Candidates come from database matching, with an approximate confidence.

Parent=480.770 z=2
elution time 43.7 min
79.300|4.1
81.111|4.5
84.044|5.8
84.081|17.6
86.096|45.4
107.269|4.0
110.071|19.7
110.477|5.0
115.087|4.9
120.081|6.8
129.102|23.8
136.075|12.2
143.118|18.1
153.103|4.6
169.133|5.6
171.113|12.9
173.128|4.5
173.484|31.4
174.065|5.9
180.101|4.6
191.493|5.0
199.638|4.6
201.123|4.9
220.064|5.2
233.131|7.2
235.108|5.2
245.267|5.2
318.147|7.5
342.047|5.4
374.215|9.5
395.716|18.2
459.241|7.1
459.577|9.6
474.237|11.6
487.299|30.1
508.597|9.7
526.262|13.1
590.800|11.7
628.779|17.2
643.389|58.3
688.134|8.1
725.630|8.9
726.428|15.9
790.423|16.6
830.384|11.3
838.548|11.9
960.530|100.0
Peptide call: GLM[+15.9949]GVIQRA
Posterior probability: 0.99
Modifications: oxidation on M3 | Monoisotopic mass: 959.5222 Da | Bonds covered: 4 of 8 | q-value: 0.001 | Protein: Glycerol-3-phosphate acyltransferase 4 (GPAT4, Q86UL3) | Protein positions: 272-280 | Taxon: Homo sapiens | Precursor neutral mass: 959.525 Da
Peak identities: precursor = 960.530, y6 = 643.389, L/I immonium = 86.096, y4 = 487.299, y7 2+ = 395.716, a2 = 143.118, y7 = 790.423, y7-CH4SO = 726.428, b2 = 171.113, b5 = 474.237, y3 = 374.215, b3 = 318.147, Q-NH3 immonium = 84.044, b2-H2O = 153.103

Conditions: Organism of origin: Homo sapiens. Conditions of this sample: run type: fraction series; strain: SK-N-MC expressing HLA-A*02:01; material: cells; health: Ewing sarcoma; treatment: untreated; extract: HLA class I peptides (bb7.2 immunoprecipitation); fraction: 2. The peptides were measured without protease digestion. Spectra from Orbitrap Fusion.